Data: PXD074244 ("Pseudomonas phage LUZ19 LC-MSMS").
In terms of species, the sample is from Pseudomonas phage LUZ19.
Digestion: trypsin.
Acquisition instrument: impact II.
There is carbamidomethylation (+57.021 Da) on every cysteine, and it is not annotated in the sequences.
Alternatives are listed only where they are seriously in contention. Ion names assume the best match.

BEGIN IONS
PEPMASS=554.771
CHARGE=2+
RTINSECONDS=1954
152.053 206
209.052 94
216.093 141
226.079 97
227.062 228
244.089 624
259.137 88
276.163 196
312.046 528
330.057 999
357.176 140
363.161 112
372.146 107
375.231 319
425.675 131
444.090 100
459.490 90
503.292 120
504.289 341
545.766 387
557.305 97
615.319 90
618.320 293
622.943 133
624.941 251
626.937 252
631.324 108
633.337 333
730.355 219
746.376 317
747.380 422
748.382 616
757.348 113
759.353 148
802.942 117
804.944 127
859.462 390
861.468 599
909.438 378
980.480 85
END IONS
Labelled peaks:
| m/z | ion |
|---|---|
| 363.16 | b3 |
| 375.23 | y3 |
| 545.77 | p-H2O++ |
| 618.32 | y5 |
| 746.38 | y6 |
| 909.44 | y7 |
| 980.48 | y8 |
Assignment: QAYQNELSR (99%)
PTMs: none
Elemental formula: C46H73N15O17
Theoretical neutral mass: 1107.5309 Da
Explained intensity: 19%
Backbone bonds with an ion: 5 of 8
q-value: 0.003
Protein's organism: Pseudomonas phage
Precursor neutral mass: 1107.527 Da
Order not shown by the fragments: N5-E6, L7-R9